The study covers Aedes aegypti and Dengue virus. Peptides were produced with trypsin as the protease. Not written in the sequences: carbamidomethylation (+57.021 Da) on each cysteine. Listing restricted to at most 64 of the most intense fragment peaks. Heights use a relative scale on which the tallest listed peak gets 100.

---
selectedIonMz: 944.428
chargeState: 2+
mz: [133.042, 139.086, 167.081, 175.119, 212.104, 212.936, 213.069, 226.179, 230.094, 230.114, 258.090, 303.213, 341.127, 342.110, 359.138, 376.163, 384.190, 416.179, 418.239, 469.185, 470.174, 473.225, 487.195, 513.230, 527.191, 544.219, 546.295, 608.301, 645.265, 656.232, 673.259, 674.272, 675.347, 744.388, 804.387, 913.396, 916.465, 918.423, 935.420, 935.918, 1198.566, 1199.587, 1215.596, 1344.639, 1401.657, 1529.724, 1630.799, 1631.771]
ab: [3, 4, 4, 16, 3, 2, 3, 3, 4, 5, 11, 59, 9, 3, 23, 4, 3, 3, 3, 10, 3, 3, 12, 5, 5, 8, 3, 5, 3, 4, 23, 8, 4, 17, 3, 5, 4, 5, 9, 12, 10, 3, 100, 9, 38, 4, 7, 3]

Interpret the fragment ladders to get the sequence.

The precursor m/z of 944.428 at charge 2+ translates to a neutral mass of 1886.841 Da.

Reading from the C-terminal end, the y series starts at water plus a proton (19.018):
y1 175.119: +156.101 = R
y2 303.213: +128.094 = K
y3 418.239: +115.026 = D
y4 546.295: +128.056 = Q
y5 675.347: +129.052 = E
y6 804.387: +129.040 = E
y7 918.423: +114.036 = N
y? 1215.596: +297.173 = residues left unassigned
y? 1344.639: +129.043 = E
y? 1401.657: +57.018 = G
y? 1529.724: +128.067 = Q
Delta mass, final y ion to intact peptide (MH+): 358.12 = residues left unassigned

b series | from N-terminus | start H+ (1.007):
b2 258.090: +257.083 = tentatively C(+57.02) + P, or E + Q, order unknown
b3 359.138: +101.048 = T
b4 487.195: +128.057 = Q
b5 544.219: +57.024 = G
b6 673.259: +129.040 = E

So far the sequence reads [257.083 Da]TQGE[297.173 Da]NEEQDKR, with masses in place of the unread parts.

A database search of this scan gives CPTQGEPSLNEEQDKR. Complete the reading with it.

The gap of 257.083 is C[Carbamidomethyl]P, calculated 257.083.
The gap of 297.173 is PSL, calculated 297.169.
Total: 1886.843 Da calculated, 1886.841 Da from the precursor.

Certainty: 99%
Interpreted peaks:
a1: 133.042
y1: 175.119
int. TQ-H2O: 212.104
a2: 230.094
int. TQ: 230.114
b2: 258.090
y2: 303.213
b3-H2O: 341.127
b3: 359.138
int. PTQG: 384.190
int. TQGE: 416.179
y3: 418.239
b4-H2O: 469.185
b4-NH3: 470.174
b4: 487.195
int. PTQGE: 513.230
b5-NH3: 527.191
b5: 544.219
y4: 546.295
y10 2+: 608.301
a6: 645.265
b6-NH3: 656.232
b6: 673.259
y5: 675.347
y6: 804.387
y7: 918.423
parent-H2O 2+: 935.420
parent-NH3 2+: 935.918
y10-NH3: 1198.566
y10: 1215.596
y11: 1344.639
y12: 1401.657
y13: 1529.724